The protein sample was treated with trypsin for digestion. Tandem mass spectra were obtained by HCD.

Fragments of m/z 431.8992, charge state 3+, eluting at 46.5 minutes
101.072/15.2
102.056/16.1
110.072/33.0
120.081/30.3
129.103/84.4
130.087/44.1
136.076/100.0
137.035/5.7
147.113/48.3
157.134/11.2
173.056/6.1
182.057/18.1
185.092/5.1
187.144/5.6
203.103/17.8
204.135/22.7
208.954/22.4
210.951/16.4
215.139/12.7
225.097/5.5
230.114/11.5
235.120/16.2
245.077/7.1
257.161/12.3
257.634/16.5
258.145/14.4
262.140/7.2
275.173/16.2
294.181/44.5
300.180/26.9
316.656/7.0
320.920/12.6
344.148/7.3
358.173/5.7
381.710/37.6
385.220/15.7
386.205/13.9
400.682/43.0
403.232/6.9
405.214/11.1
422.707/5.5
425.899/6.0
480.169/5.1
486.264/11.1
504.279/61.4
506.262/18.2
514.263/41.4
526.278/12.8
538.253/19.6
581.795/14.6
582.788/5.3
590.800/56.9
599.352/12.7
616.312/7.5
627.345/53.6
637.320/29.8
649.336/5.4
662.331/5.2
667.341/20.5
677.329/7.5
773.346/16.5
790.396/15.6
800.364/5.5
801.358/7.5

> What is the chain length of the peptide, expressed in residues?
A total of 10 residues.

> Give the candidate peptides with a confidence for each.
LERDLYTQQK 0.99

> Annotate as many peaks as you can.
y1 = 147.113 | y2 = 275.173 | y3 = 403.232 | y4 = 504.279 | y5 = 667.341 | y8++ = 526.278 | y9++ = 590.800 | b4 = 514.263 | b4++ = 257.634 | b5 = 627.345 | y1-H2O = 129.103 | y1-NH3 = 130.087 | y2-H2O = 257.161 | y2-NH3 = 258.145 | y3-H2O = 385.220 | y3-NH3 = 386.205 | y4-H2O = 486.264 | y5-H2O = 649.336 | y6-H2O++ = 381.710 | y9-H2O++ = 581.795 | a2 = 215.139 | a5 = 599.352 | precursor-H2O+++ = 425.899 | int(TQ) = 230.114 | int(TQQ) = 358.173 | int(LYTQ) = 506.262 | imm. Q = 101.072 | imm. E = 102.056 | imm. Y = 136.076